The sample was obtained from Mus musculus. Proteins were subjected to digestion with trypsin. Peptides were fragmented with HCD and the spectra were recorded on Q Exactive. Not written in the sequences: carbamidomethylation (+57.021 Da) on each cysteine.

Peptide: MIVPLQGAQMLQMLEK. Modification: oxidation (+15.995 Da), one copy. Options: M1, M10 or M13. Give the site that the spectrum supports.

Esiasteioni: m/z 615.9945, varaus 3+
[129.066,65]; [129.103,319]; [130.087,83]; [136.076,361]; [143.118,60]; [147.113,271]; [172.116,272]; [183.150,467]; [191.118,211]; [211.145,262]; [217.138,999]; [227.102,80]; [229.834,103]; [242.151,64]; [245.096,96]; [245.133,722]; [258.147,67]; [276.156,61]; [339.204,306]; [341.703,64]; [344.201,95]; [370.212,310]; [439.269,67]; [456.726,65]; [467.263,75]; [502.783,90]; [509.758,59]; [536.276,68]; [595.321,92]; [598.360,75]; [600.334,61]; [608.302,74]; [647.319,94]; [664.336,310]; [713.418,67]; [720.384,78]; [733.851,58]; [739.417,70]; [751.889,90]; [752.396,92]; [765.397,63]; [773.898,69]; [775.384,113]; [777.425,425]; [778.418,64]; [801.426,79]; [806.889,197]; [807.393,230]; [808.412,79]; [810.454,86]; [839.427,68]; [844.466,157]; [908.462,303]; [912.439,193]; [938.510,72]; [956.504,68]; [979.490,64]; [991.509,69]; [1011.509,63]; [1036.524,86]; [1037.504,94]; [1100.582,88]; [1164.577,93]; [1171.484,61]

Take y4 at 536.276, y5 at 664.336 and y6 at 777.425: this evidence fits M13 and not M10. The site that agrees with b2 at 245.133, y5 at 664.336 and y6 at 777.425 is M13 and not M1. The site is M13, and the peptide is written MIVPLQGAQMLQM[Oxidation]LEK.

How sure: almost certain
Annotation: GA internal at 129.066, y1-H2O at 129.103, y1-NH3 at 130.087, y1 at 147.113, PL-CO internal at 183.150, PL internal at 211.145, a2 at 217.138, LQ internal at 242.151, b2 at 245.133, y2-H2O at 258.147, y2 at 276.156, PLQ internal at 339.204, b3 at 344.201, LQGA internal at 370.212, PLQGA internal at 467.263, y8-H2O 2+ at 509.758, y4 at 536.276, PLQGAQ internal at 595.321, y5-CH4SO at 600.334, y5 at 664.336, y6-CH4SO at 713.418, b7 at 739.417, y13 2+ at 751.889, y13 2+ iso1 at 752.396, y6 at 777.425, y14 2+ at 801.426, b8 at 810.454, y7-CH4SO at 844.466, y7 at 908.462, b9 at 938.510, y8 at 1036.524, y10-CH4SO at 1100.582, y10 at 1164.577